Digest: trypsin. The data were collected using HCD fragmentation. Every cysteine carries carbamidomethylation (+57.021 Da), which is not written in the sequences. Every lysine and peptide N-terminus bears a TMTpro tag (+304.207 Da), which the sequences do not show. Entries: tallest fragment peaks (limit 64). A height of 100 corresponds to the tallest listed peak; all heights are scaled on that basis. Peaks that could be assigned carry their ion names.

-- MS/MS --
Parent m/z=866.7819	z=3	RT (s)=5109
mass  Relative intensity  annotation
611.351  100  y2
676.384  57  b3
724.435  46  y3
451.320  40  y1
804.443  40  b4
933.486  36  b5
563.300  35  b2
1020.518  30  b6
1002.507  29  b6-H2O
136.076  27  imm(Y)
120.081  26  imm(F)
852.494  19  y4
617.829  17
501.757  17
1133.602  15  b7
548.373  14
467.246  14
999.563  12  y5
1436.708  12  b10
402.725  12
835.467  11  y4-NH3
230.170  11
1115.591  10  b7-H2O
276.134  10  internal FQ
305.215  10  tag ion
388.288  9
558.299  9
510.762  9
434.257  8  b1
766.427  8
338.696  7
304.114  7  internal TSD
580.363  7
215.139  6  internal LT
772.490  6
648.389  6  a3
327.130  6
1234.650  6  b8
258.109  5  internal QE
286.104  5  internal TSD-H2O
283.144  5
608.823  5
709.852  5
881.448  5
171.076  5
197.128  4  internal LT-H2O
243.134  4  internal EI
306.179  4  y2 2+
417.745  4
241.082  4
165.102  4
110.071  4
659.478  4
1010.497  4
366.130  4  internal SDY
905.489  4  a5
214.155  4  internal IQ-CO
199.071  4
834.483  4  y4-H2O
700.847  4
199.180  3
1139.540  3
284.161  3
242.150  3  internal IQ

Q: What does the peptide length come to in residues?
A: Length: 16 residues.

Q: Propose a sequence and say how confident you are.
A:
* EEIQESLTSDYFQICK, 0.99

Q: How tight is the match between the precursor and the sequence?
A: From the calculated m/z, 866.7799, an error of +2.3 ppm follows.